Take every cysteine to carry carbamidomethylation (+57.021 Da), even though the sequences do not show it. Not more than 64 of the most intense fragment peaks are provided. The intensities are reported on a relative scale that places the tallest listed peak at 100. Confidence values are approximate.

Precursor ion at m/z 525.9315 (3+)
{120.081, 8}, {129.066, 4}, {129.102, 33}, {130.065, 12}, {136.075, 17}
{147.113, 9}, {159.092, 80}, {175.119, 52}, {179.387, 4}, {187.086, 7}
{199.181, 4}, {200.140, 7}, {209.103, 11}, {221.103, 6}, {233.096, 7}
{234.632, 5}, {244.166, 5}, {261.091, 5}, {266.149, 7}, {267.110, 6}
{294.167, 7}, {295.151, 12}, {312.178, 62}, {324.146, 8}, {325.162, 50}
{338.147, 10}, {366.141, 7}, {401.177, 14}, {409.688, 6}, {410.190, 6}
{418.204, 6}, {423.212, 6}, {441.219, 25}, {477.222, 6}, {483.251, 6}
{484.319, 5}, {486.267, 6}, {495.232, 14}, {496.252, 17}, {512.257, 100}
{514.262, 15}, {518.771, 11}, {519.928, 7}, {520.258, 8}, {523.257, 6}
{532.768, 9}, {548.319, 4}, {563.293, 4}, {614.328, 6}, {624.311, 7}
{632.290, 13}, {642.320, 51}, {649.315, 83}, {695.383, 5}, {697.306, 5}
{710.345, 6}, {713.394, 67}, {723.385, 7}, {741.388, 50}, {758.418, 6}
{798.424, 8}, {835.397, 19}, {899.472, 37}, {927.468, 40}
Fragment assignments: immonium W (159.092), y1 (175.119), internal HA (209.103), internal EH (267.110), y2-H2O (294.167), y2-NH3 (295.151), y2 (312.178), internal WH (324.146), y5++ (325.162), internal HAE (338.147), b3 (401.177), y6-NH3++ (409.688), y6-NH3++ isotope (410.190), y6++ (418.204), y3-H2O (423.212), y3 (441.219), a4 (486.267), y4-NH3 (495.232), b4-H2O (496.252), y4 (512.257), b4 (514.262), p-H2O+++ (519.928), p-NH3+++ (520.258), y8-NH3++ (523.257), b8++ (532.768), a5 (614.328), b5-H2O (624.311), y5-NH3 (632.290), b5 (642.320), y5 (649.315), a6 (713.394), b6-H2O (723.385), b6 (741.388), y6 (835.397), a7 (899.472), b7 (927.468)
Sequence: EDRIQVWHAEHR
Certainty: 0.99
Next best: none
Modifications: none | Chemical formula: C68H102N24O20 | Monoisotopic mass: 1574.7702 Da | Error: +1.6 ppm | Share of listed intensity explained: 81% | Bonds covered: 9 of 11 | Protein match: Ezrin (EZR, P15311) | Neutral mass: 1574.773 Da | Stretches of unproven order: E1-R3

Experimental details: The sample was sourced from Homo sapiens. Sample details: clinical group: histologically normal; time: fetal; material: ovary; extract: basic reversed-phase peptide fractionation; method: basic reversed-phase fractionation, LTQ Orbitrap Elite; fraction: 07. Dissociation method: HCD.